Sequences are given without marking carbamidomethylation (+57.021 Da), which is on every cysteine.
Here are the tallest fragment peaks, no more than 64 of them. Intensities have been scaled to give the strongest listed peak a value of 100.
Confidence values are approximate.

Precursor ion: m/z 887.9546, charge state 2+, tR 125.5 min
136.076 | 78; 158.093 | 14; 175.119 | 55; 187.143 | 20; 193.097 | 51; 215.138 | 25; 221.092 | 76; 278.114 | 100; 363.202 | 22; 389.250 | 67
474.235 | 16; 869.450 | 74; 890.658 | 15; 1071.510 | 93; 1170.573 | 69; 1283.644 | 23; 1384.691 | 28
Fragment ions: y1 +R at 175.12, y3 +TL at 389.25, y7 at 869.45, y9 +SD at 1071.51, y10 +V at 1170.57, b2 +GY at 221.09, b3 +G at 278.11, y1-NH3 at 158.09, b5-H2O at 474.24, a2 at 193.10, int(LT-CO) at 187.14, int(LT) at 215.14, Y immonium at 136.08
Putative peptide: GYGLTLVSDAFFDTLR (confidence 0.99)
PTMs: none | Monoisotopic mass: 1773.8938 Da | Error: +0.5 ppm | Intensity explained: 89% | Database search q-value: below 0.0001 | Observed mass: 1773.895 Da | Order taken from the database: G1-Y2, L4-L6, S8-D9, A10-D13, T14-L15

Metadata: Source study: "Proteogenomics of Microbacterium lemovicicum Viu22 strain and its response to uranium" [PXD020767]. Sample organism: Microbacterium sp. LEw-1055. Recorded for this sample: strain: Viu22. Digestion was done with trypsin. What were the spectra measured on? Q Exactive HF.